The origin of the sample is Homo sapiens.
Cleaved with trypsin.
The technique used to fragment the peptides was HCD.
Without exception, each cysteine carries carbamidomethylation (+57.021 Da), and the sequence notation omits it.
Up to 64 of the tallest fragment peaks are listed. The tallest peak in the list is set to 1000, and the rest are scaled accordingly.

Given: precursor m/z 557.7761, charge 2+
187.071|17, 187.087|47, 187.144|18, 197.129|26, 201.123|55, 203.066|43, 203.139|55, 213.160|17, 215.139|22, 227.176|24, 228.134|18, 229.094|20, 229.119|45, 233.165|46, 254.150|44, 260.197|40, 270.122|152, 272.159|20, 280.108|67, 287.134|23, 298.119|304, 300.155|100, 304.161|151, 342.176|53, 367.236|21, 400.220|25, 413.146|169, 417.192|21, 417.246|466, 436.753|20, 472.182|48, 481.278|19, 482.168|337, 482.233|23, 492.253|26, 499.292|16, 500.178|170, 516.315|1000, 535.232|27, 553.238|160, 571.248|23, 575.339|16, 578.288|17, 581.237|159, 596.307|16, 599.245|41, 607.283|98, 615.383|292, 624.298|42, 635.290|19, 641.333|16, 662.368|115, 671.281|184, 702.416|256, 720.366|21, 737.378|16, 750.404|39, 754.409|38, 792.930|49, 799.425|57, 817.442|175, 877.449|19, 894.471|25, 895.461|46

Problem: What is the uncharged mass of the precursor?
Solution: 1113.538 Da, from (m/z − 1.00728) × 2.

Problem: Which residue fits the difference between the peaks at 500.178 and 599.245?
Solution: They sit 99.067 apart, and that matches valine (V) (residue mass 99.068).

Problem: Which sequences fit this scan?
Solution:
1. [Gln->pyro-Glu]-QWDSVVLER	90%

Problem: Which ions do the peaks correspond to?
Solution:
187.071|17 ?, 187.087|47 ?, 187.144|18 ?, 197.129|26 ?, 201.123|55 ?, 203.066|43 int. DS, 203.139|55 ?, 213.160|17 int. VL, 215.139|22 ?, 227.176|24 ?, 228.134|18 ?, 229.094|20 ?, 229.119|45 ?, 233.165|46 ?, 254.150|44 ?, 260.197|40 ?, 270.122|152 a2, 272.159|20 ?, 280.108|67 b2-18, 287.134|23 y2-17, 298.119|304 b2, 300.155|100 ?, 304.161|151 y2, 342.176|53 ?, 367.236|21 ?, 400.220|25 y3-17, 413.146|169 b3, 417.192|21 ?, 417.246|466 y3, 436.753|20 ?, 472.182|48 a4, 481.278|19 ?, 482.168|337 b4-18, 482.233|23 ?, 492.253|26 ?, 499.292|16 y4-17, 500.178|170 b4, 516.315|1000 y4, 535.232|27 ?, 553.238|160 ?, 571.248|23 a5, 575.339|16 ?, 578.288|17 ?, 581.237|159 b5-18, 596.307|16 ?, 599.245|41 b5, 607.283|98 ?, 615.383|292 y5, 624.298|42 ?, 635.290|19 ?, 641.333|16 ?, 662.368|115 ?, 671.281|184 ?, 702.416|256 y6, 720.366|21 ?, 737.378|16 ?, 750.404|39 ?, 754.409|38 ?, 792.930|49 ?, 799.425|57 y7-18, 817.442|175 y7, 877.449|19 ?, 894.471|25 ?, 895.461|46 ?